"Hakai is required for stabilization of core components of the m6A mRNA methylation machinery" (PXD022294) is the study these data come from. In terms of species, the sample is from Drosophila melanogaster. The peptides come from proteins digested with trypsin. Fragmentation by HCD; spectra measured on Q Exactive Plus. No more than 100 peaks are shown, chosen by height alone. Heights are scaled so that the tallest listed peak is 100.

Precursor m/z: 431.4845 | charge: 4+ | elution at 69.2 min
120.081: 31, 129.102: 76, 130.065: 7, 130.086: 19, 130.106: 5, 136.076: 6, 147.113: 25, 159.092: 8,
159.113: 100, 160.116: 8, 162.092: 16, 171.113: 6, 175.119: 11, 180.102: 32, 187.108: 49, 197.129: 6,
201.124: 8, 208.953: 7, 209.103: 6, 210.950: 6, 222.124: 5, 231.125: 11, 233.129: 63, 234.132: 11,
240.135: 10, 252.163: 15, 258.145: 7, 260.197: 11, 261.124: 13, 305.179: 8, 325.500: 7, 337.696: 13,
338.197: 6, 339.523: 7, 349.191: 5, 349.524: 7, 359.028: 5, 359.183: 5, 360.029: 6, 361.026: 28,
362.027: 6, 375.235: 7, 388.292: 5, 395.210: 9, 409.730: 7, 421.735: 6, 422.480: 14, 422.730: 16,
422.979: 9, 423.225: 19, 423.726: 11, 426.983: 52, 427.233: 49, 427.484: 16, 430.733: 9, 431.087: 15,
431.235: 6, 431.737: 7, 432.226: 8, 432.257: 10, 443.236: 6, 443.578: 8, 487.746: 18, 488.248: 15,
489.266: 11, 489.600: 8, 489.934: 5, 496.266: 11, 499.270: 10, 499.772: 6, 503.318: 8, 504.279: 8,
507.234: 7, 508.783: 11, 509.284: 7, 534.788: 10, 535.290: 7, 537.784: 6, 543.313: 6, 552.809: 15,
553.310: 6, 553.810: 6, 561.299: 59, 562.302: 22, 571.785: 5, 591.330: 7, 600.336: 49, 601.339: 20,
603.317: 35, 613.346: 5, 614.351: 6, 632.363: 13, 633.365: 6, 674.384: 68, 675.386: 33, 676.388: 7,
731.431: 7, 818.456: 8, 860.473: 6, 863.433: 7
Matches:
- EKHFLAHEVEDKIK - 0.99
Formula: C78H123N21O23 | Calculated mass: 1721.9101 Da | Mass error: -0.7 ppm | Matched intensity: 33% | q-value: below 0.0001 | Precursor neutral mass: 1721.909 Da | Order taken from the database: E1-K2
Fragment annotation:
m/z 120.081: imm F
m/z 129.102: y1-H2O
m/z 130.086: y1-NH3
m/z 130.106: y1-H2O iso1
m/z 147.113: y1
m/z 240.135: b2-H2O
m/z 252.163: y4++
m/z 258.145: b2
m/z 260.197: y2
m/z 388.292: y3
m/z 421.735: y7-H2O++
m/z 423.225: b7-H2O++
m/z 423.726: b7-H2O++ iso1
m/z 426.983: precursor-H2O++++
m/z 427.233: precursor-NH3++++
m/z 427.484: precursor-NH3++++ iso1
m/z 443.578: y11+++
m/z 487.746: b8-H2O++
m/z 488.248: b8-H2O++ iso1
m/z 489.266: y12+++
m/z 489.600: y12+++ iso1
m/z 489.934: y12+++ iso2
m/z 499.270: y8++
m/z 499.772: y8++ iso1
m/z 503.318: y4
m/z 534.788: y9++
m/z 535.290: y9++ iso1
m/z 591.330: y10++
m/z 614.351: y5-H2O
m/z 632.363: y5
m/z 633.365: y5 iso1
m/z 731.431: y6
m/z 860.473: y7